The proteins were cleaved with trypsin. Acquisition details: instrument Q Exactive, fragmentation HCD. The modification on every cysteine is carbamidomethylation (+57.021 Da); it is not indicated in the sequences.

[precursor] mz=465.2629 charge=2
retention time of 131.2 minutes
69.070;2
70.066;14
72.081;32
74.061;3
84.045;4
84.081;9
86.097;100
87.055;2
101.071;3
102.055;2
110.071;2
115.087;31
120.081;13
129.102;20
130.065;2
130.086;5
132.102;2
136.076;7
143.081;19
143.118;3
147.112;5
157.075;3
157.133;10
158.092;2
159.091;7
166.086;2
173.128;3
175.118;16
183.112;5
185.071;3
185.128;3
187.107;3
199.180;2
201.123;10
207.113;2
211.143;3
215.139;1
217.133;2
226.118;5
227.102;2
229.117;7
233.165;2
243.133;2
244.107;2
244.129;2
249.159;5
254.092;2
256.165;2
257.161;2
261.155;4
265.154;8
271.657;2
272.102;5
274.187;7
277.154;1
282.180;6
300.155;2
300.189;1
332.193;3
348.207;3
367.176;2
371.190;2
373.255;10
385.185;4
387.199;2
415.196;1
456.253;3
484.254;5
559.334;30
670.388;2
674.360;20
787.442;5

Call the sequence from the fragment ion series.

The uncharged mass of the precursor at m/z 465.2629 (2+) is 928.511 Da.

y series | from C-terminus | start H2O + H+ (19.018):
y1 175.118: +156.100 = R
y2 274.187: +99.069 = V
y3 373.255: +99.068 = V
y4 559.334: +186.079 = W
y5 674.360: +115.026 = D
y6 787.442: +113.082 = L/I
Step from the final y ion to the whole peptide (MH+): 142.08 = a mass that would fit A + A

We read the b series from the N-terminus, starting from a proton (1.007):
b2 143.081: +142.074 = a mass that would fit A + A
b3 256.165: +113.084 = L/I
b4 371.190: +115.025 = D

Reading, N- to C-terminus: (142.074 Da)LDWVVR (unresolved stretches are given as masses). L stands for leucine or isoleucine, which have the same mass.

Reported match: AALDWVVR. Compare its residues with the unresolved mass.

142.074: AA, 142.074 by calculation
Calculated mass 928.513 Da; observed 928.511 Da.

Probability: 99%
Identified fragments: 175.118 y1 +R | 274.187 y2 +V | 373.255 y3 +V | 559.334 y4 +W | 674.360 y5 +D | 787.442 y6 +L | 143.081 b2 +AA | 256.165 b3 +L | 371.190 b4 +D | 158.092 y1-NH3 | 257.161 y2-NH3 | 271.657 y4-NH3++ | 115.087 a2 | 456.253 p-H2O++ | 157.133 internal AL-CO | 185.128 internal AL | 201.123 internal LD-CO | 229.117 internal LD | 300.155 internal ALD | 415.196 internal LDW | 72.081 immonium V | 86.097 immonium L/I | 159.091 immonium W